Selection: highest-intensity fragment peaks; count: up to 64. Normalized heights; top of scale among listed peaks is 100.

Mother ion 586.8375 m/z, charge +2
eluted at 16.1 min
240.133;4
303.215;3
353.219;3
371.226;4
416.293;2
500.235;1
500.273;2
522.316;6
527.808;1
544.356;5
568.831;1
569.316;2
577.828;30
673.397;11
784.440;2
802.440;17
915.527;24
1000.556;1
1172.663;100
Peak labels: {"b_2-H2O": 240.13, "y_2": 303.22, "b_3-H2O": 353.22, "b_3": 371.23, "y_3": 416.29, "internal-LEEQ": 500.24, "b_4": 500.27, "y_8^2": 522.32, "y_4": 544.36, "parent-H2O^2": 577.83, "y_5": 673.40, "y_6-H2O": 784.44, "y_6": 802.44, "y_7": 915.53, "parent": 1172.66}
Shortlist:
- EKLEEQIKR 0.99
PTMs: none; Elemental formula: C50H89N15O17; Theoretical neutral mass: 1171.6561 Da; Mass error: +3.7 ppm; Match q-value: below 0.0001; Measured neutral mass: 1171.660 Da

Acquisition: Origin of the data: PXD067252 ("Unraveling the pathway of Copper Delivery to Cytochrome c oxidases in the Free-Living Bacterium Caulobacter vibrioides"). Sample origin: Caulobacter vibrioides NA1000. The sample: strain: NA1000; material: whole cells. Protease: trypsin. Spectrometer: timsTOF Pro.